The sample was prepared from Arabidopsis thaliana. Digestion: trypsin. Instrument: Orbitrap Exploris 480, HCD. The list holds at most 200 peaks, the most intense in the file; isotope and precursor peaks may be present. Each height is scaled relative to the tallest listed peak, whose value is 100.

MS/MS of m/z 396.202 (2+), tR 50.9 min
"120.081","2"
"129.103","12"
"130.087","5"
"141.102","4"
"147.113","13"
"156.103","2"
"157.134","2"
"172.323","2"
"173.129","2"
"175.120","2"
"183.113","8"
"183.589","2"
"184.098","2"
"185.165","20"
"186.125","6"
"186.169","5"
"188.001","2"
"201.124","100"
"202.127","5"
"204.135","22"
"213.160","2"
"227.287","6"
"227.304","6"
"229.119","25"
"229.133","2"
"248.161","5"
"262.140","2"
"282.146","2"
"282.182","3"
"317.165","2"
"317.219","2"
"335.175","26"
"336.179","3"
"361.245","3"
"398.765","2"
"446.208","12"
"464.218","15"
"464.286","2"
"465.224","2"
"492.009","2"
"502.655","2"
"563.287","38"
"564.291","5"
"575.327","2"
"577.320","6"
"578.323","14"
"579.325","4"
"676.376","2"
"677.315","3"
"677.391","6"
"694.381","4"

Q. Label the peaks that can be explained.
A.
y1 +K 147.113
y2 +G 204.135
y3 +M 335.175
y4 +E 464.218
y5 +V 563.287
y5 2+ 282.146
y6 +L 676.376
b2 +DL 229.119
y1-H2O 129.103
y1-NH3 130.087
y2-H2O 186.125
y3-H2O 317.165
y4-H2O 446.208
a2 201.124
int. LV-CO 185.165
int. LV 213.160
int. LV-CO iso1 186.169
a2 iso1 202.127
y3 iso1 336.179
y4 iso1 465.224
y5 iso1 564.291

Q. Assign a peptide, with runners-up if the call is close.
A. {"DLVEMGK": "99%"}

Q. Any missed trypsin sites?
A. Missed sites: 0.

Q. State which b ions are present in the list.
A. b2.

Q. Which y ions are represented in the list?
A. y1, y2, y3, y4, y5 and y6.

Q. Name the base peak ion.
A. It is a2 at m/z 201.124: the first 2 residues (DL), charge 1+, minus CO.